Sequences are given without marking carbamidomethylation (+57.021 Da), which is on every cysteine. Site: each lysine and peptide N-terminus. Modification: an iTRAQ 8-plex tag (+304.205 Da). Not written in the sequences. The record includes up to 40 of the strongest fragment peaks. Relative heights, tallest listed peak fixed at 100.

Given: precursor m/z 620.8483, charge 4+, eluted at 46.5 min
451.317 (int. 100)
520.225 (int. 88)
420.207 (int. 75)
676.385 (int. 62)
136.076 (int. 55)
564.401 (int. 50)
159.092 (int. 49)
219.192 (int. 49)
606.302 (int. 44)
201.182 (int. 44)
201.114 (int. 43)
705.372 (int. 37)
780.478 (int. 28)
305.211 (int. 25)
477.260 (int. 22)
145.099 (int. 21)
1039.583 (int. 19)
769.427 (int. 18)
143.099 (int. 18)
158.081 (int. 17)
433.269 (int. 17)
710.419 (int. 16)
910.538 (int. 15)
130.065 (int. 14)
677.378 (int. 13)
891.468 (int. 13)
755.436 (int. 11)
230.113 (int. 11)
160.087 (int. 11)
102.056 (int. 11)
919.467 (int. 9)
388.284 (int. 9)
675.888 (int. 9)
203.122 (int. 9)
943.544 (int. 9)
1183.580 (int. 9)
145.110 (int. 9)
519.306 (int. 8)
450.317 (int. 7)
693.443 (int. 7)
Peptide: GDEVVDKWYSEIK (very strong, 99%)
Formula: C92[13C]21H178N25[15N]3O33
Error: -3.5 ppm
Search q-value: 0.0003
Observed mass: 2479.364 Da
Fragment ions: 102.056 -> imm E; 136.076 -> imm Y; 159.092 -> imm W; 305.211 -> tag ion; 451.317 -> y1; 477.260 -> b2; 564.401 -> y2; 606.302 -> b3; 676.385 -> b7^2; 677.378 -> a4; 693.443 -> y3; 705.372 -> b4; 769.427 -> b8^2; 780.478 -> y4; 891.468 -> a6; 919.467 -> b6; 943.544 -> y5

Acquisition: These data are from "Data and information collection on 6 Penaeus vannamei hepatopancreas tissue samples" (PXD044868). Organism(s): Penaeus vannamei. Sample conditions: material: hepatopancreas; treatment: white spot syndrome virus infection; time: 12 h post infection. Protease for the digest: trypsin. The instrument in this experiment was Q Exactive HF.